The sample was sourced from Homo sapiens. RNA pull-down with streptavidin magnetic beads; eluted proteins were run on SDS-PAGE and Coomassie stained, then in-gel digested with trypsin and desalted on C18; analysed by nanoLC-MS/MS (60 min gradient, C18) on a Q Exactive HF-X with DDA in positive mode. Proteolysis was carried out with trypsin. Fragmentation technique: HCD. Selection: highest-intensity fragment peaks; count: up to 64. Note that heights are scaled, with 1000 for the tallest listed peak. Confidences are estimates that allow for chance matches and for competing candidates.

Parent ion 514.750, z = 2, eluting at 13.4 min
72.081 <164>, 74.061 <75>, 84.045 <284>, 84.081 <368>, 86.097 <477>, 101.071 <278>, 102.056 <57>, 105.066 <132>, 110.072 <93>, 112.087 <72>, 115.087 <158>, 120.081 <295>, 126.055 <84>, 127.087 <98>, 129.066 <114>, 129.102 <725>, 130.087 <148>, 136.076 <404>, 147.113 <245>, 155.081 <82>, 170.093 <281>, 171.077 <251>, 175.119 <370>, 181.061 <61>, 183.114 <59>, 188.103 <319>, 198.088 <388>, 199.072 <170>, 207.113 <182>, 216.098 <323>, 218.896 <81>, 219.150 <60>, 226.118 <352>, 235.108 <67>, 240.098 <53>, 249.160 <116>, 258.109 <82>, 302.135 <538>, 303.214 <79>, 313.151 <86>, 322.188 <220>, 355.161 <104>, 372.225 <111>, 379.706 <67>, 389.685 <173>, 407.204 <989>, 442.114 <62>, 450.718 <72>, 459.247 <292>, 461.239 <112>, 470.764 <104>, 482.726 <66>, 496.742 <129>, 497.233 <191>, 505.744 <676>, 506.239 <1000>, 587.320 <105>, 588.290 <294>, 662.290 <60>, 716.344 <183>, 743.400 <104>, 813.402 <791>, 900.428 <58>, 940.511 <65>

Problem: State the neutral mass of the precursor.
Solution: 1027.485 Da, calculated as (m/z − 1.00728) × 2.

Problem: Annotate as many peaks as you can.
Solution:
175.12,y1 +R
322.19,y2 +F
459.25,y3 +H
588.29,y4 +E
716.34,y5 +Q
813.40,y6 +P
407.20,y6^2+
900.43,y7 +S
450.72,y7^2+
216.10,b2 +QS
313.15,b3 +P
198.09,b2-H2O
199.07,b2-NH3
101.07,a1
188.10,a2
505.74,precursor-H2O^2+
506.24,precursor-NH3^2+
226.12,internal-PQ
240.10,internal-QE-H2O
258.11,internal-QE
355.16,internal-PQE
84.05,immonium E-H2O
102.06,immonium E
110.07,immonium H
112.09,immonium R-NH3
120.08,immonium F

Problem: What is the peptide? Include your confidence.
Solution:
* QSPQEHFR: firm, 99%

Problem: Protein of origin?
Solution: RNA-binding protein 12B (RBM12B, Q8IXT5), residues 717 to 724.

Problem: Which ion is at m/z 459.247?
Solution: The signal at m/z 459.247 corresponds to y3, namely the last 3 residues (HFR), charge 1+.